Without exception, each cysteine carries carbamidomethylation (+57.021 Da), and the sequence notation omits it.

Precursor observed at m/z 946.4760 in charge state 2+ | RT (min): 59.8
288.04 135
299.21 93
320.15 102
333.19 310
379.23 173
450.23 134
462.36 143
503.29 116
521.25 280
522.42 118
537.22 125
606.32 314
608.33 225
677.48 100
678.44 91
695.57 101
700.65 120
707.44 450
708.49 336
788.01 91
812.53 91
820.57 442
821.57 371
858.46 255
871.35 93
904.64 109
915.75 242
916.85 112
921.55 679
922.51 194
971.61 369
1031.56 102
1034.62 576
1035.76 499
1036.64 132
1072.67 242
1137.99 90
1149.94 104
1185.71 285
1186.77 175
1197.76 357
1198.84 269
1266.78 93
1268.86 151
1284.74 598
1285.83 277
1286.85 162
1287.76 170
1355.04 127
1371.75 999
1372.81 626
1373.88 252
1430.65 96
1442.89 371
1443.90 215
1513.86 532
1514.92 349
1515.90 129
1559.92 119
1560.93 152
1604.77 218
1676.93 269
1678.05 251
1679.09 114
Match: SKYAASSYLTLTGSEWK
Conf.: very strong, 99%
Other possibilities: -
PTMs: none
Formula: C86H130N20O28
Precursor mass error: +0.6 ppm
Bonds covered: 13 of 16
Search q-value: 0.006
Termini: one end was not made by the enzyme
Ion assignments:
288.04 135 unknown
299.21 93 unknown
320.15 102 unknown
333.19 310 y2
379.23 173 b3
450.23 134 b4
462.36 143 y3
503.29 116 b5-H2O
521.25 280 b5
522.42 118 b5 iso1
537.22 125 unknown
606.32 314 y5
608.33 225 b6
677.48 100 b7-H2O or y12-H2O²⁺
678.44 91 unknown
695.57 101 b7
700.65 120 unknown
707.44 450 y6
708.49 336 unknown
788.01 91 unknown
812.53 91 unknown
820.57 442 y7
821.57 371 unknown
858.46 255 b8
871.35 93 unknown
904.64 109 unknown
915.75 242 unknown
916.85 112 unknown
921.55 679 y8
922.51 194 y8 iso1
971.61 369 b9
1031.56 102 unknown
1034.62 576 y9
1035.76 499 unknown
1036.64 132 unknown
1072.67 242 b10
1137.99 90 unknown
1149.94 104 unknown
1185.71 285 b11
1186.77 175 b11 iso1
1197.76 357 y10
1198.84 269 y10 iso1
1266.78 93 y11-H2O
1268.86 151 unknown
1284.74 598 y11
1285.83 277 y11 iso1
1286.85 162 unknown
1287.76 170 unknown
1355.04 127 unknown
1371.75 999 y12
1372.81 626 y12 iso1
1373.88 252 unknown
1430.65 96 unknown
1442.89 371 y13
1443.90 215 y13 iso1
1513.86 532 y14
1514.92 349 y14 iso1
1515.90 129 unknown
1559.92 119 b15
1560.93 152 unknown
1604.77 218 unknown
1676.93 269 y15
1678.05 251 y15 iso1
1679.09 114 unknown

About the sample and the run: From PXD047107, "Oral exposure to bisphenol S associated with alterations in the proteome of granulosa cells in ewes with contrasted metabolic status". The sample derives from Ovis aries. Sample conditions: strain: Ile-de-France; material: granulosa cells from preovulatory follicles; fraction: gel band 4. Proteins were digested with trypsin. The mass spectrometer used for acquisition was LTQ Orbitrap Velos. Low-resolution MS/MS; allow 0.5 m/z on fragment masses.